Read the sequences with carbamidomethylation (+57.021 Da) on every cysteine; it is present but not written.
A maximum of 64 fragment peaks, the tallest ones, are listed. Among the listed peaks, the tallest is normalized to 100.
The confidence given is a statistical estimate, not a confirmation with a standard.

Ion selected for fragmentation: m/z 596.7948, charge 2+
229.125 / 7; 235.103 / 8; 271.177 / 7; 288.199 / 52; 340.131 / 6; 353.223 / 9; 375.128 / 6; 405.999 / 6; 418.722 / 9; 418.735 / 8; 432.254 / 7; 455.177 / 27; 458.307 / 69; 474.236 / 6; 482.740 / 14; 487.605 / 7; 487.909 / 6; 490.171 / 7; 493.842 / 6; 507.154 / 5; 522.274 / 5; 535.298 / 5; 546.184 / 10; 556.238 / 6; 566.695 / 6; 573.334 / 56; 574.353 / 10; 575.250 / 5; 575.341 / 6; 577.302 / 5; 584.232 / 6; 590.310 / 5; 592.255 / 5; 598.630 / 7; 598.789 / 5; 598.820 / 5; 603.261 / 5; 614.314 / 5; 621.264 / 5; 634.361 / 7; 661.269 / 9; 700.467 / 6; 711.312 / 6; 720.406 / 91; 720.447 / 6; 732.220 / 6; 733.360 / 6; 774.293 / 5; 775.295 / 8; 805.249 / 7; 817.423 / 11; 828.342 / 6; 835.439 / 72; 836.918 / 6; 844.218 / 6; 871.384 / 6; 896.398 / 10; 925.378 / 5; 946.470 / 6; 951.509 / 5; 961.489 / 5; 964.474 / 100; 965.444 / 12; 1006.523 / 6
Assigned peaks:
* 288.199 = y2 +LR
* 458.307 = y4 +GL
* 573.334 = y5 +D
* 720.406 = y6 +F
* 835.439 = y7 +D
* 964.474 = y8 +E
* 482.740 = y8^2+
* 271.177 = y2-NH3
* 817.423 = y7-H2O
* 946.470 = y8-H2O
* 455.177 = b4-H2O
* 774.293 = b7-H2O
Best candidate: EVEDFDGLLR (99%)
Modified residues: none
Monoisotopic mass: 1191.5772 Da
Share of listed intensity explained: 60%
Cleavages seen: 6 of 9
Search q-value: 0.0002
Measured neutral mass: 1191.575 Da
Order taken from the database: E1-V2, G7-L8, L9-R10

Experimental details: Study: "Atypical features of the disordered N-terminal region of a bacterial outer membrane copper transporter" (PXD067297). In terms of species, the sample is from Caulobacter vibrioides NA1000. The sample: strain: NA1000; medium: PYE. Proteolysis: trypsin. Spectra were acquired on timsTOF Pro.